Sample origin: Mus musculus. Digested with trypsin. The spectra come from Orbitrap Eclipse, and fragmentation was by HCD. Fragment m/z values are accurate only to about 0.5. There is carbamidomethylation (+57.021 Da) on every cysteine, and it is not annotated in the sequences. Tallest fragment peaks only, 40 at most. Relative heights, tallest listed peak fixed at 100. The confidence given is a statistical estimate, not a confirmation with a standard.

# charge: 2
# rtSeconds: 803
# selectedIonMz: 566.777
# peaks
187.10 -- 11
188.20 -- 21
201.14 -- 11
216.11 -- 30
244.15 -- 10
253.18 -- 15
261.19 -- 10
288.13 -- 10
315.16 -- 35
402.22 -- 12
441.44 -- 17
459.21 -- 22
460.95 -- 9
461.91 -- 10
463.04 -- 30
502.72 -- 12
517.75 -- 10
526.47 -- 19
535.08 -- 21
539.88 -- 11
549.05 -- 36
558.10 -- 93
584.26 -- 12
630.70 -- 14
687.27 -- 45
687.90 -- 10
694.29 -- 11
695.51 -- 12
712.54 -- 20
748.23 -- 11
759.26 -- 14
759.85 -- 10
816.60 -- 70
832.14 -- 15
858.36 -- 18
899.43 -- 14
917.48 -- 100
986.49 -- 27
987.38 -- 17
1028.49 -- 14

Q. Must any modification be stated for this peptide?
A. None.

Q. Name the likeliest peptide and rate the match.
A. NTTEEVGSPAK (99%)

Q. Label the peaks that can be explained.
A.
188.20,a2
201.14,y2-17
216.11,b2
315.16,y3
402.22,y4
459.21,y5
558.10,precursor-18^2+
687.27,y7
816.60,y8
899.43,y9-18
917.48,y9
986.49,b10
987.38,b10 isotope